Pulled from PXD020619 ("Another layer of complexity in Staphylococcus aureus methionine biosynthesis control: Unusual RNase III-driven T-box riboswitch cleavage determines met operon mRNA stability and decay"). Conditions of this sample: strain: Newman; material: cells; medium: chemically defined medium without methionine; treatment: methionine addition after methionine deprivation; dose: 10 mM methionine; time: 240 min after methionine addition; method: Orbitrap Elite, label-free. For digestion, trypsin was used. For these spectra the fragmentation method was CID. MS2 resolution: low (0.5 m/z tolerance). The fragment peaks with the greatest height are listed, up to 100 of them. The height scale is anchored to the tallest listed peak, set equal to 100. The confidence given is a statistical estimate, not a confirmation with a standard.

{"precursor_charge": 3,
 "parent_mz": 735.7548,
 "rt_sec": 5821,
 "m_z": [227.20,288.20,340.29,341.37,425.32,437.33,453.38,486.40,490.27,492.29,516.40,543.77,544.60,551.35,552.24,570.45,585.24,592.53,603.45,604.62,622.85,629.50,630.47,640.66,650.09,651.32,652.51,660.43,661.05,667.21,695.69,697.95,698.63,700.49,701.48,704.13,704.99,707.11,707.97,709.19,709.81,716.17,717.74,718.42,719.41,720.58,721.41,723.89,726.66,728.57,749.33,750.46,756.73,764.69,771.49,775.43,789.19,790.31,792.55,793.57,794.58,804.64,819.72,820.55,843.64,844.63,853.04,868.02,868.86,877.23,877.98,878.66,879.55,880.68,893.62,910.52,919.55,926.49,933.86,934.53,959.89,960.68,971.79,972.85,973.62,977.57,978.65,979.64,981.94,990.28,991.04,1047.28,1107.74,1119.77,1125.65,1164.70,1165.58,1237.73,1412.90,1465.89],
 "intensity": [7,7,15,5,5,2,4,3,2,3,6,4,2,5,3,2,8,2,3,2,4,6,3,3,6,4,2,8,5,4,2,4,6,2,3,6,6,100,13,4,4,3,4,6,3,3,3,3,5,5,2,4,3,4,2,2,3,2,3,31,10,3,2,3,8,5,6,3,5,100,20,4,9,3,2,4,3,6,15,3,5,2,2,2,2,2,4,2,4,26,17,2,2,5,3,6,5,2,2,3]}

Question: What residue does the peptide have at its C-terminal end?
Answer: Arginine, written R.

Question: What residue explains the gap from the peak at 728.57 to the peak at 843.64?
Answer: Subtraction gives 115.07, which matches the residue mass of aspartate (D) (115.03).

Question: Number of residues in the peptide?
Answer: Residues: 19.

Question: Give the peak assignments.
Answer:
  288.20 y2
  516.40 y4
  629.50 y5
  728.57 y6
  843.64 y7
  1412.90 y12
  707.11 y12²⁺
  877.23 y15²⁺
  933.86 y16²⁺
  990.28 y17²⁺
  227.20 b2
  340.29 b3
  453.38 b4
  793.57 b7
  1119.77 b10
  660.43 b6-H2O or y17³⁺
  630.47 y5+i
  794.58 b7+i
  844.63 y7+i

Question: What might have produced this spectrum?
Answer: ILLIPKDPNDDKDVIVEIR, probability 99%

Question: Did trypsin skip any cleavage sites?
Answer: Missed sites: 2, after K6 and K12.

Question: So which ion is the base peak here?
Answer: The ion y12²⁺ gives the peak at m/z 707.11; it corresponds to the last 12 residues (PNDDKDVIVEIR), charge 2+.

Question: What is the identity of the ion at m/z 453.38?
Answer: m/z 453.38 is assigned as b4, that is, the first 4 residues (ILLI), charge 1+.

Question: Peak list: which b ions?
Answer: b2, b3, b4, b7 and b10.